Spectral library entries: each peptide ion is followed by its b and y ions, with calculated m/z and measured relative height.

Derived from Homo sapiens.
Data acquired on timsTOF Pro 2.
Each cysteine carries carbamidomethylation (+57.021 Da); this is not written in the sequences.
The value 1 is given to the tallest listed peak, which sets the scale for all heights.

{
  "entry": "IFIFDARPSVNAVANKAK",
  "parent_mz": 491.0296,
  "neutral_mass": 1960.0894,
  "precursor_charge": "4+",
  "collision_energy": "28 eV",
  "mz_values": [1331.711, 1098.627, 815.473, 808.433, 794.434, 720.900, 701.430, 666.359, 663.386, 636.339, 630.393, 531.325, 480.769, 460.288, 261.160],
  "intensity_values": [0.04, 0.31, 0.50, 0.35, 0.52, 1.00, 0.46, 0.20, 0.63, 0.16, 0.35, 0.52, 0.57, 0.24, 0.50],
  "annotation": ["b12", "y11", "y8", "b15^2", "y15^2", "y14^2", "y7", "b12^2", "y13^2", "b5", "y6", "y5", "b8^2", "y4", "b2"]
}

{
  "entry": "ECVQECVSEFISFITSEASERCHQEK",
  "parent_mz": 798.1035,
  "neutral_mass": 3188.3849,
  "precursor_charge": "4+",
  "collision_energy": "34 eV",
  "mz_values": [1381.576, 1273.559, 1268.492, 1192.563, 1144.516, 1143.029, 1121.424, 1099.513, 1073.479, 1034.991, 992.381, 986.447, 961.457, 905.349, 904.915, 861.399, 857.405, 806.281, 787.865, 731.323, 680.799, 646.250, 572.762, 537.243, 517.208, 389.149, 290.081],
  "intensity_values": [0.04, 0.34, 0.17, 0.36, 0.15, 0.39, 0.25, 0.61, 0.16, 0.67, 0.29, 0.34, 1.00, 0.43, 0.93, 0.82, 0.48, 0.34, 0.45, 0.59, 0.13, 0.49, 0.50, 0.65, 0.14, 0.37, 0.37],
  "annotation": ["b11", "y10", "b10", "y20^2", "y9", "y19^2", "b9", "y18^2", "y8", "y17^2", "b8", "y7", "y16^2", "b7", "y15^2", "y14^2", "y6", "b6", "y13^2", "y12^2", "y11^2", "b5", "y9^2", "y8^2", "b4", "b3", "b2"]
}

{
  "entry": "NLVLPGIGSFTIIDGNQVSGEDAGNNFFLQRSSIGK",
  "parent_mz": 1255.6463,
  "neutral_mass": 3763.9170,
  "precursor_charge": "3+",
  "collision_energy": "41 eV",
  "mz_values": [1663.326, 1220.578, 1099.615, 998.567, 920.453, 707.445, 491.282, 440.287, 327.203],
  "intensity_values": [0.28, 1.00, 0.16, 0.36, 0.08, 0.68, 0.91, 0.79, 0.91],
  "annotation": ["y32^2", "y23^2", "b11", "b10", "y17^2", "b7", "y5", "b4", "b3"]
}

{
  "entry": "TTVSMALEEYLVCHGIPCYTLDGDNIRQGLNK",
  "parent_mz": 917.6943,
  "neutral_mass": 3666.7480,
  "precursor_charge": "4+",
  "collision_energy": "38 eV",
  "mz_values": [1238.597, 1215.586, 1163.531, 1114.596, 1031.476, 1017.507, 988.997, 962.450, 951.460, 932.455, 902.934, 883.928, 846.392, 833.407, 715.421, 704.365, 615.315, 591.281, 559.320, 557.802, 529.291, 520.244, 471.778, 389.203],
  "intensity_values": [0.23, 0.28, 1.00, 0.10, 0.70, 0.09, 0.47, 0.33, 0.41, 0.34, 0.36, 0.37, 0.41, 0.26, 0.39, 0.54, 0.48, 0.35, 0.07, 0.59, 0.04, 0.47, 0.47, 0.72],
  "annotation": ["b11", "y21^2", "b20^2", "y10", "b18^2", "y18^2", "y17^2", "b9", "b17^2", "y16^2", "b16^2", "y15^2", "b15^2", "b8", "y6", "b7", "y11^2", "b6", "y5", "y10^2", "y9^2", "b5", "y8^2", "b4"]
}

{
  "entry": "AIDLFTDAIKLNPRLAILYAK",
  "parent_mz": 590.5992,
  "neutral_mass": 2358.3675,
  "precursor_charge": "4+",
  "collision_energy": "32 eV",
  "mz_values": [1399.878, 1158.699, 1088.130, 1044.656, 974.075, 900.541, 850.017, 841.485, 792.503, 791.503, 784.943, 776.383, 756.985, 700.443, 636.395, 522.832, 381.213, 300.155, 218.150],
  "intensity_values": [0.54, 0.65, 0.40, 0.07, 0.66, 0.90, 1.00, 0.63, 0.83, 0.40, 0.84, 0.75, 0.91, 0.84, 0.55, 0.94, 0.92, 0.72, 0.77],
  "annotation": ["y12", "y10", "y19^2", "y9", "y17^2", "y16^2", "y15^2", "b15^2", "y14^2", "y7", "b14^2", "b7", "y13^2", "y12^2", "y11^2", "y9^2", "y3", "b3", "y2"]
}

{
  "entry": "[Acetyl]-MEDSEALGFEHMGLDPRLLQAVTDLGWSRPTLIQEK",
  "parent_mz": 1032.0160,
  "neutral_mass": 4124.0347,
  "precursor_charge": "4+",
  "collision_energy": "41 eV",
  "mz_values": [1035.967, 907.494, 828.483, 818.324, 714.404, 705.240, 634.202, 505.160],
  "intensity_values": [0.39, 1.00, 0.66, 0.78, 0.64, 0.49, 0.68, 0.60],
  "annotation": ["b18^2", "y16^2", "y7", "b7", "y12^2", "b6", "b5", "b4"]
}

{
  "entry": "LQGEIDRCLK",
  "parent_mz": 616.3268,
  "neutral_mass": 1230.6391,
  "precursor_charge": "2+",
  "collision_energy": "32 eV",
  "mz_values": [1085.541, 990.504, 972.457, 933.482, 804.440, 691.356, 656.325, 576.329, 428.214],
  "intensity_values": [0.66, 0.97, 0.56, 0.43, 0.46, 0.79, 0.42, 0.97, 1.00],
  "annotation": ["b9", "y8", "b8", "y7", "y6", "y5", "b6", "y4", "b4"]
}

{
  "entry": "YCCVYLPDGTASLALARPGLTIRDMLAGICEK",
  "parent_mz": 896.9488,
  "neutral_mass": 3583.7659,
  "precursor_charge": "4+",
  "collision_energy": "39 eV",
  "mz_values": [1363.720, 1257.680, 1043.069, 1036.480, 956.400, 921.453, 859.348, 746.264, 583.200, 484.132, 324.101],
  "intensity_values": [0.40, 0.18, 0.35, 0.24, 0.23, 0.11, 0.21, 0.32, 1.00, 0.51, 0.53],
  "annotation": ["y26^2", "y24^2", "y19^2", "y9", "b7", "y8", "b6", "b5", "b4", "b3", "b2"]
}

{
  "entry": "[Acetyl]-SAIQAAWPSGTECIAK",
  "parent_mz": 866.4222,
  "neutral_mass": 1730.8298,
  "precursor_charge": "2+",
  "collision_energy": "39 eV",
  "mz_values": [1585.732, 1418.673, 1290.615, 1219.578, 1148.541, 962.461, 865.408, 778.376, 770.383, 620.307, 584.304, 513.267, 491.265, 442.230, 314.171],
  "intensity_values": [0.03, 0.05, 0.14, 0.21, 0.35, 1.00, 0.12, 0.24, 0.33, 0.11, 0.88, 0.88, 0.11, 0.26, 0.63],
  "annotation": ["b15", "y13", "y12", "y11", "y10", "y9", "y8", "y7", "b7", "y5", "b6", "b5", "y4", "b4", "b3"]
}

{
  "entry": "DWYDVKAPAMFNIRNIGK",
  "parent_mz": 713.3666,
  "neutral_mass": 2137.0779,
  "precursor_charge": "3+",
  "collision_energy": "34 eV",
  "mz_values": [1331.725, 1260.688, 1177.535, 1163.635, 1092.598, 1046.494, 996.493, 967.983, 961.558, 918.993, 911.441, 878.404, 837.461, 814.489, 807.367, 779.948, 730.414, 700.446, 679.272, 666.366, 630.848, 589.271, 587.362, 580.204, 546.803, 523.751, 488.232, 481.283, 465.177, 431.261, 407.748, 302.114],
  "intensity_values": [0.12, 0.21, 0.22, 0.15, 0.13, 0.21, 0.30, 0.23, 0.25, 1.00, 0.22, 0.30, 0.62, 0.18, 0.14, 0.23, 0.58, 0.12, 0.16, 0.88, 0.41, 0.34, 0.32, 0.65, 0.62, 0.37, 0.24, 0.19, 0.30, 0.16, 0.27, 0.82],
  "annotation": ["y12", "y11", "b10", "y10", "y9", "b9", "b17^2", "b16^2", "y8", "y16^2", "b15^2", "b7", "y15^2", "y7", "b6", "y14^2", "y13^2", "y6", "b5", "y12^2", "y11^2", "b10^2", "y5", "b4", "y9^2", "b9^2", "b8^2", "y8^2", "b3", "y4", "y7^2", "b2"]
}